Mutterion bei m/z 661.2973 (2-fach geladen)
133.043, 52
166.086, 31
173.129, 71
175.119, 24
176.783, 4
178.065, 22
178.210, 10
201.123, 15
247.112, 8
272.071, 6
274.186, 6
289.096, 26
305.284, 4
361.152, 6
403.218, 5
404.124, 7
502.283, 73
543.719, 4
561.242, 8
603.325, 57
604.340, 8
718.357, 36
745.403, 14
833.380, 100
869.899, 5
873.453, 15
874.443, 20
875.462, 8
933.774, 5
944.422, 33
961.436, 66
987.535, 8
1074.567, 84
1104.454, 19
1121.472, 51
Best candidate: SLC(+57.02)QDDTPMVR
Assignment confidence: 0.99
Modified residues: carbamidomethylation on C3
Elemental formula: C52H88N16O20S2
Calculated monoisotopic mass: 1320.5802 Da
Precursor mass error: -0.1 ppm
Share of listed intensity explained: 71%
Backbone bonds with an ion: 8 of 10
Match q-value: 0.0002
Peak annotations:
* 133.043 = imm(C(cam))
* 173.129 = a2
* 175.119 = y1
* 201.123 = b2
* 274.186 = y2
* 289.096 = int C(+57.02)Q
* 361.152 = b3
* 404.124 = int C(+57.02)QD
* 502.283 = y4
* 561.242 = y9++
* 603.325 = y5
* 718.357 = y6
* 833.380 = y7
* 944.422 = y8-NH3
* 961.436 = y8
* 1104.454 = y9-NH3
* 1121.472 = y9

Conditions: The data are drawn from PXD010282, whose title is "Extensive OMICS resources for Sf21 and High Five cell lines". Species listed for the study: Spodoptera frugiperda and Trichoplusia ni. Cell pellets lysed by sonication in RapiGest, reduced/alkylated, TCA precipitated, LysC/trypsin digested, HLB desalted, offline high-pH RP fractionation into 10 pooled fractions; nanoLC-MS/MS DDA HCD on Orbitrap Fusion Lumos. Recorded for this sample: strain: High Five; material: cells; extract: tryptic peptides, high pH reversed-phase prefractionated; method: MaxQuant Andromeda peak list, HCD FTMS. The protease used was trypsin. Multiply charged fragments may be listed at their singly charged m/z, since the data were charge-deconvoluted.